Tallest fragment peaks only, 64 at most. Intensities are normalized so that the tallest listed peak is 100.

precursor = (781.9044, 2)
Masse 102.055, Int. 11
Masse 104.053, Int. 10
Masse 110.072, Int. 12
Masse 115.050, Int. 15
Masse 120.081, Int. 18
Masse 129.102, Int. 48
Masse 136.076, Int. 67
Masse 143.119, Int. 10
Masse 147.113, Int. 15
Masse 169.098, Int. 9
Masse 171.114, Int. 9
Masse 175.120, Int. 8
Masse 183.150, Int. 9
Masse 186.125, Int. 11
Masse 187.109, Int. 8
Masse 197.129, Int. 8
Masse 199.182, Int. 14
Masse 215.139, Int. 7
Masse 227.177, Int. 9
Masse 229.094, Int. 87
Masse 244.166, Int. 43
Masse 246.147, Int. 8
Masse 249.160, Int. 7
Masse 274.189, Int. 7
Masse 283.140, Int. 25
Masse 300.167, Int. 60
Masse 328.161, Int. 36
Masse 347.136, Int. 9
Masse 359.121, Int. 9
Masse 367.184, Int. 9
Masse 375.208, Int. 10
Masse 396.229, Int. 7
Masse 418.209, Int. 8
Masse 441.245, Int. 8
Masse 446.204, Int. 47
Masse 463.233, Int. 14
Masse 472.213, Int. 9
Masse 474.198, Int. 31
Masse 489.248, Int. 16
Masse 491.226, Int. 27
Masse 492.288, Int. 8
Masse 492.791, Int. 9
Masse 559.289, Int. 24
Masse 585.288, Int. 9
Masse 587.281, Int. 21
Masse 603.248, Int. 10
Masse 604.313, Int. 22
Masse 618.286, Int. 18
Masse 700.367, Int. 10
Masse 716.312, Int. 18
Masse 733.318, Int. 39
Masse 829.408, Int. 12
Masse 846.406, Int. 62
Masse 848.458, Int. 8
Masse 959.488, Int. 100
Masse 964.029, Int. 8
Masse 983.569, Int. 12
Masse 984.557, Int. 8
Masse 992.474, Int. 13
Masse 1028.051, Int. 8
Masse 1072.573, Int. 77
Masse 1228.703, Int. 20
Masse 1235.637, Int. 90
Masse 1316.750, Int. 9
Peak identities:
y1	147.113
y2	244.166
y3	375.208
y4	489.248
y5	618.286
y6	733.318
y7	846.406
y8	959.488
y9	1072.573
y10	1235.637
b2	115.050
b3	229.094
b4	328.161
b5	491.226
b6	604.313
y1-H2O	129.102
b5-NH3	474.198
b6-NH3	587.281
b7-NH3	700.367
a4	300.167
a5	463.233
internal-II-CO	199.182
internal-II	227.177
internal-DEN	359.121
imm. E	102.055
imm. M	104.053
imm. Y	136.076
Rank 1: GGNVYIIIDENMPK, firm
Molecular formula: C69H111N17O22S; Intensity explained: 69%; Bond coverage: 12 of 13; From protein: Protein-glutamate methylesterase/protein-glutamine glutaminase (cheB, P62647); Position in protein: 258-271; Precursor neutral mass: 1561.794 Da; Stretches of unproven order: none

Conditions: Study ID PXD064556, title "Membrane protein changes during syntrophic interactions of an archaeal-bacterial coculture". Species listed for the study: Nitratidesulfovibrio vulgaris str. Hildenborough and Methanococcus maripaludis S2. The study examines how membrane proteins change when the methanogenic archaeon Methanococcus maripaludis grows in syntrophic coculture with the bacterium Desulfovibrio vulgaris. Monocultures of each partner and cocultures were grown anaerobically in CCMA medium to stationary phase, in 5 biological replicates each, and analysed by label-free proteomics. Recorded for this sample: treatment: monoculture; material: whole cells; medium: CCMA medium, anaerobic, 37 °C; time: stationary phase. Enzymatic digestion was performed using trypsin. The instrument in this experiment was Orbitrap Exploris 480; ions were fragmented by HCD.